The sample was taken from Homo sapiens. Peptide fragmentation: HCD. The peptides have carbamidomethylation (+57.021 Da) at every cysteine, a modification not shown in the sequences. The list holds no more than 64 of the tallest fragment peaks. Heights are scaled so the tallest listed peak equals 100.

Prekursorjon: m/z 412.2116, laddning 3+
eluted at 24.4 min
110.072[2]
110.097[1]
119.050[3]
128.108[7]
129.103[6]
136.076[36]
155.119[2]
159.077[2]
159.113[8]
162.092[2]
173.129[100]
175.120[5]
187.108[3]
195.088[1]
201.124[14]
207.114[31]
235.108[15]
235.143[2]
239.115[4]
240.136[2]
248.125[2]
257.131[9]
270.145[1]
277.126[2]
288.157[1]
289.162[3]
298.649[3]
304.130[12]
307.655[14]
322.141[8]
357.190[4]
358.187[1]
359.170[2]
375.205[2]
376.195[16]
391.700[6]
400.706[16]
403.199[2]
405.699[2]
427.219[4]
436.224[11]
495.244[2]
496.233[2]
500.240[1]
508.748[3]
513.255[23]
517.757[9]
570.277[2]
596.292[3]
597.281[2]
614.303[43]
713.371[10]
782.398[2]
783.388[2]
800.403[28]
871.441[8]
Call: TVYASVTHSNR 99%
PTMs: none | Elemental formula: C52H83N17O18 | Error: +2.2 ppm | Matched intensity: 92% | Backbone bonds with an ion: 9 of 10 | Source protein: SLAM family member 6 (SLAMF6, Q96DU3) | Residues: 283-293 | Organism: Homo sapiens | Observed mass: 1233.613 Da | Residues whose order the peaks leave open: T1-V2
Fragment assignments: Imm-H = 110.072, Imm-Y = 136.076, internal-AS = 159.077, internal-SV-CO = 159.113, a2 = 173.129, y1 = 175.120, internal-SV = 187.108, b2 = 201.124, internal-YA-CO = 207.114, internal-YA = 235.108, internal-TH = 239.115, y4-H2O(2+) = 248.125, y4(2+) = 257.131, internal-SVT-H2O = 270.145, internal-SVT = 288.157, y2 = 289.162, y5-H2O(2+) = 298.649, internal-YAS-H2O = 304.130, y5(2+) = 307.655, internal-YAS = 322.141, y6(2+) = 357.190, y3-H2O = 358.187, y3-NH3 = 359.170, y3 = 376.195, y7-H2O(2+) = 391.700, y7(2+) = 400.706, y8-H2O(2+) = 427.219, y8(2+) = 436.224, y4-H2O = 495.244, y4-NH3 = 496.233, y9-H2O(2+) = 508.748, y4 = 513.255, y9(2+) = 517.757, y5-H2O = 596.292, y5-NH3 = 597.281, y5 = 614.303, y6 = 713.371, y7-H2O = 782.398, y7 = 800.403, y8 = 871.441